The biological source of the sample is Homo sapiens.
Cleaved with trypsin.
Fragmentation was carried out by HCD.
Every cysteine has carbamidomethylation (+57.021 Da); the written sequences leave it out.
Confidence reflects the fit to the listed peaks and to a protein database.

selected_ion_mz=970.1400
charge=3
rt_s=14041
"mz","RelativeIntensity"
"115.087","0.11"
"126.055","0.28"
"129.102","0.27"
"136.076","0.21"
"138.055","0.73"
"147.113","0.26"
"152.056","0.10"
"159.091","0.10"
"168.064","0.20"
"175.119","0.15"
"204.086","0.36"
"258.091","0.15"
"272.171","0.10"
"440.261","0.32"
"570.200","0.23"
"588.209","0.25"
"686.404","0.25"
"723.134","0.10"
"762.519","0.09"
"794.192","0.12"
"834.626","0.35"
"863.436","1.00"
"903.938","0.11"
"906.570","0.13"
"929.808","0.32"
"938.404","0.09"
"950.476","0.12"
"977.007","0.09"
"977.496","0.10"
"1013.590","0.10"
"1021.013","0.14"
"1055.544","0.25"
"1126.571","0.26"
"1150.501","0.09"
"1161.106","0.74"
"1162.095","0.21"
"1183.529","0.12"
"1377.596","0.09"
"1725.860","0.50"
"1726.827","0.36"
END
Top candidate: GPSCGEPALSAGVPGGTTWAGSSQQKPAPR
Match confidence: low, 60%
Labelled peaks: 863.436 (y17(2+)), 1161.106 (y24(2+)), 1725.860 (y17), 440.261 (y4), 588.209 (b6), 1055.544 (y10), 570.200 (b6-H2O), 175.119 (y1), 1183.529 (b13), 272.171 (y2), 159.091 (imm W), 977.007 (y20(2+)), 938.404 (b10-H2O)